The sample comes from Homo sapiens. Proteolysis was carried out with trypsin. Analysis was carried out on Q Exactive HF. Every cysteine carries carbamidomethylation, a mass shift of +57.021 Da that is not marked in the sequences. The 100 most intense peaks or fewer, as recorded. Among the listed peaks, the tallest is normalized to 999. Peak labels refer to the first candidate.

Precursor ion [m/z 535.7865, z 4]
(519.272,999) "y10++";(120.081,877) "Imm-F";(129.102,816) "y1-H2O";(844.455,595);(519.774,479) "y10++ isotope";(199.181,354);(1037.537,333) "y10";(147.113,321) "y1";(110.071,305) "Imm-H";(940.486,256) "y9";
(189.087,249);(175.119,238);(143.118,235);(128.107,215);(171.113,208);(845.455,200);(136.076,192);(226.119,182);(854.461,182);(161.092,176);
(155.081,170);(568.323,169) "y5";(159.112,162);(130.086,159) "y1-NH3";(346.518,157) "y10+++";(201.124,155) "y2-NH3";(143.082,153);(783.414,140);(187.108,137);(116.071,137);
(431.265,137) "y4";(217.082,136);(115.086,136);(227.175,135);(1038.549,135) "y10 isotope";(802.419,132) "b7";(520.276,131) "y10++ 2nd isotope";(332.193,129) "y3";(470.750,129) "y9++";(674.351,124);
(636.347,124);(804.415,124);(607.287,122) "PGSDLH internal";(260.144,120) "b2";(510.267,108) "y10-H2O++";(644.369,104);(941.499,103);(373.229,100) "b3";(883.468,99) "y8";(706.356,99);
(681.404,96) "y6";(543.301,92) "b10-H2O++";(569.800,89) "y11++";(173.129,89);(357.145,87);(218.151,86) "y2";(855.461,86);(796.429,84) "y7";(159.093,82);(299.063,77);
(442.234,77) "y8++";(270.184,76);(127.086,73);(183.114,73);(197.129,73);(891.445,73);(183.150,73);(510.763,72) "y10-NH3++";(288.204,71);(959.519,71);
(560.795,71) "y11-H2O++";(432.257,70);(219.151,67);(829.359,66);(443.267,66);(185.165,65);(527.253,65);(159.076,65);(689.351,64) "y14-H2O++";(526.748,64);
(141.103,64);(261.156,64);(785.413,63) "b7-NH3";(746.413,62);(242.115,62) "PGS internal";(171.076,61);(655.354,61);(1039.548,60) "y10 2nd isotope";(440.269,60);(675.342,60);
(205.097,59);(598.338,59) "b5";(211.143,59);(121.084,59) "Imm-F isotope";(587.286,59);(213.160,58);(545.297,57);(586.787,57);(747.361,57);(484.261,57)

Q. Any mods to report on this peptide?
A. Modifications to report: none.

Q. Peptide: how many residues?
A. 20 residues in total.

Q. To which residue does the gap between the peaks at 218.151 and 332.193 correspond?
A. Subtraction gives 114.042, which matches the residue mass of asparagine (N) (114.043).

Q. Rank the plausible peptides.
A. MKLPQFGISTPGSDLHVNAK
Conf.: near certain, 99%
Lower-ranked matches: none in contention

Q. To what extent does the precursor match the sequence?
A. Compared with the calculated m/z (535.7859), the error amounts to +1.0 ppm.

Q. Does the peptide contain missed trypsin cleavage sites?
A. The number of missed sites is 1: after K2.